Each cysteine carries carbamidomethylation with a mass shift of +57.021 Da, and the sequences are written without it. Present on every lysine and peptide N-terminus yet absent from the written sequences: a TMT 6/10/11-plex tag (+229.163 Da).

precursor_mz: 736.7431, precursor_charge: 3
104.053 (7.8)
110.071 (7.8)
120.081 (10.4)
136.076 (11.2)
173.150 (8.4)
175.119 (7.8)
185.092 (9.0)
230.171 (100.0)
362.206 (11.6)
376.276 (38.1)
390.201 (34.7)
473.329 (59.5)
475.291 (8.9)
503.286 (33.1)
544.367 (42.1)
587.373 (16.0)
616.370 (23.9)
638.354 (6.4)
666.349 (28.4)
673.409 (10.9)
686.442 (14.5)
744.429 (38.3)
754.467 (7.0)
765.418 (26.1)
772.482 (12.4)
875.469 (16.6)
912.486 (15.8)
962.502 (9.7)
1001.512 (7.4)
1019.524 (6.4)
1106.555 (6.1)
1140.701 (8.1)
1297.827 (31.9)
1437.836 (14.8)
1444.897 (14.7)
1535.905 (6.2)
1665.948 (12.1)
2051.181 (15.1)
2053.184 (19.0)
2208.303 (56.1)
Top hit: CIIQMSGSTTTIVNPK
Confidence: 0.99
Not ruled out: none in contention
Modified residues: only the fixed ones; Elemental formula: C89[13C]8H168N22[15N]2O29S2; Matched intensity: 53%; Cleavages seen: 12 of 15; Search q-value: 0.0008; Organism: Homo sapiens; Residues whose order the peaks leave open: T9-I12
Matched peaks:
- imm M, 104.053
- cleaved tag, 230.171
- a1, 362.206
- y1, 376.276
- b1, 390.201
- y2, 473.329
- a2, 475.291
- b2, 503.286
- y3, 587.373
- b3, 616.370
- y4, 686.442
- b4, 744.429
- b5, 875.469
- b6, 962.502
- b7-H2O, 1001.512
- b7, 1019.524
- b8, 1106.555

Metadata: The origin of the sample is Homo sapiens. Sample conditions: strain: iPSC line with NKX2-1 GFP and SFTPC tdTomato reporters; material: iPSC-derived alveolar epithelial type 2 cells; genotype: doxycycline-inducible KRAS G12D in AAVS1; extract: whole proteome; tmt mix: doxycycline vs vehicle. Proteolysis: trypsin. Note that the instrument was Q Exactive HF-X. Fragments with a clear isotope pattern were recalculated as singly charged ions.